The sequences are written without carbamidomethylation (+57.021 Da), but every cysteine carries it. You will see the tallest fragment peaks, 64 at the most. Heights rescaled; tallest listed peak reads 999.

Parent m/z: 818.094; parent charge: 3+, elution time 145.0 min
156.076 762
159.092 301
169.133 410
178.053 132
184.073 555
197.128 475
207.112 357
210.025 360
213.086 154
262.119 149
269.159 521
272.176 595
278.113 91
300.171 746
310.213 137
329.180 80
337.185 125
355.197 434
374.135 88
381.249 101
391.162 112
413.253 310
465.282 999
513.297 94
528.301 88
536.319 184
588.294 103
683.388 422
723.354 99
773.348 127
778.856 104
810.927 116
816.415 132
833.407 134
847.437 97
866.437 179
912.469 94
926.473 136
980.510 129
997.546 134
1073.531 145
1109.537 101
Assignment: WLILNTQQPDGIFNEFAPVIH (confident)
Modifications: none
Chemical formula: C116H170N28O31
Share of listed intensity explained: 65%
Cleavages seen: 10 of 20
Residues whose order the peaks leave open: W1-L2, L4-Q8, P9-I12, N14-E15, P18-V19
Peak identities:
ion	m/z
y4	465.28
y1	156.08
b2	300.17
a2	272.18
y2	269.16
int. PV	197.13
y6	683.39
int. PV-28	169.13
b3	413.25
imm. W	159.09
y5	536.32
int. PD	213.09
int. FN	262.12
y9	1073.53
int. PVI	310.21
y8	926.47
b8	997.55
int. FNE	391.16
int. APVI	381.25
int. LNT	329.18

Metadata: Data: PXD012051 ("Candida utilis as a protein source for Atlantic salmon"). organism=Salmo salar. Protease used: trypsin. Data acquired on Q Exactive.